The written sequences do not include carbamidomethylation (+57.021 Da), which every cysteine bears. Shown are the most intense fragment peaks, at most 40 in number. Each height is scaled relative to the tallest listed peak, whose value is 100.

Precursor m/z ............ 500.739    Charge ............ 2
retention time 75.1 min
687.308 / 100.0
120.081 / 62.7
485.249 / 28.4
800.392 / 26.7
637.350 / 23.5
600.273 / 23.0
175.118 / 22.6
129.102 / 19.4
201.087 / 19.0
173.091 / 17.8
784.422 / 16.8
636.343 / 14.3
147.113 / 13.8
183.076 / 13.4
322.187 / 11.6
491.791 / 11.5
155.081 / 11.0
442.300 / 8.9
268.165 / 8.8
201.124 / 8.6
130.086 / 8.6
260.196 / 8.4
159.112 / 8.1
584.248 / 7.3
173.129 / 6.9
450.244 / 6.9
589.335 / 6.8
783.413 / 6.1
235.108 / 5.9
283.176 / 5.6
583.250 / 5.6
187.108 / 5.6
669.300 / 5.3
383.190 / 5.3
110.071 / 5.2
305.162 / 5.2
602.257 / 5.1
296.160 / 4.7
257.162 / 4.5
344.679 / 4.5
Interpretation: EAISDYFR
Posterior probability: 99%
Next best: none
Calculated monoisotopic mass: 999.4662 Da | Bond coverage: 6 of 7 | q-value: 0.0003 | Neutral mass: 999.463 Da
Peak assignments: 175.118 = y1 | 322.187 = y2 | 485.249 = y3 | 600.273 = y4 | 687.308 = y5 | 800.392 = y6 | 201.087 = b2 | 305.162 = y2-NH3 | 583.250 = y4-NH3 | 669.300 = y5-H2O | 183.076 = b2-H2O | 296.160 = b3-H2O | 383.190 = b4-H2O | 173.091 = a2 | 173.129 = internal IS-CO | 201.124 = internal IS | 120.081 = imm F

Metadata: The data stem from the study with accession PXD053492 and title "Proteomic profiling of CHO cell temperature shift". Sample from Cricetulus griseus. Sample details: strain: CHO-K1 (monoclonal antibody producing); material: cells; medium: SFM-II; treatment: 37 °C (no shift). For digestion, trypsin was used. Instrument used: Orbitrap Eclipse. Fragmentation used: HCD.